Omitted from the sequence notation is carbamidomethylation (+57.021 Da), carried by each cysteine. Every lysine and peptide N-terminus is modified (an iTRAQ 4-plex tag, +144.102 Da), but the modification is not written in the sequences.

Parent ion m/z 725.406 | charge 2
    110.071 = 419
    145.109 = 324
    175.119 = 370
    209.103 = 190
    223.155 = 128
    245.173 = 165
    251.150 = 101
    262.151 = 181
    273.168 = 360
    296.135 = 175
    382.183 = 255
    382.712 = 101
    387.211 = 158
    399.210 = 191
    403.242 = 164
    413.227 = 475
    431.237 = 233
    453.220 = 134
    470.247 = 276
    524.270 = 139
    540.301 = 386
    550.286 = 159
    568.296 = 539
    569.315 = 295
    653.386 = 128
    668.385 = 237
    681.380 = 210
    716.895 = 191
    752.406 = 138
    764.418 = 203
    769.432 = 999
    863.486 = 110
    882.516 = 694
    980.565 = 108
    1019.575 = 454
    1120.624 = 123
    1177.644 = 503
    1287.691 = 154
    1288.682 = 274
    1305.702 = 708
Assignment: QGTHITVVAHSR
Estimated probability: 99%
Chemical formula: C59[13C]3H104N21[15N]O18
Calculated mass: 1448.7970 Da
Explained intensity: 87%
Bonds covered: 11 of 11
Source protein: Pyruvate dehydrogenase E1 component subunit beta, mitochondrial (Pdhb, Q9D051)
Location: 233-244
Taxon: Mus musculus
Precursor neutral mass: 1448.797 Da
Order not shown by the fragments: none
Peak assignments:
- H immonium, 110.07
- intact tag, 145.11
- y(1), 175.12
- internal AH, 209.10
- internal HI-28, 223.16
- a(1), 245.17
- internal HI, 251.15
- y(2), 262.15
- b(1), 273.17
- internal GTH, 296.14
- y(3)-17, 382.18
- b(6)-18(2+), 382.71
- y(3), 399.21
- a(3), 403.24
- b(3)-18, 413.23
- b(3), 431.24
- y(4)-17, 453.22
- y(4), 470.25
- a(4), 540.30
- b(4)-18, 550.29
- b(4), 568.30
- y(5), 569.32
- a(5), 653.39
- y(6), 668.39
- b(5), 681.38
- p-17(2+), 716.90
- y(7)-17, 752.41
- b(6)-18, 764.42
- y(7), 769.43
- b(7)-18, 863.49
- y(8), 882.52
- b(8), 980.57
- y(9), 1019.58
- y(10), 1120.62
- y(11), 1177.64

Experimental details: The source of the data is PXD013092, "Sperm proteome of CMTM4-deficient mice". Sample origin: Mus musculus. Peptides were generated by digestion with trypsin. The instrument in this experiment was Q Exactive.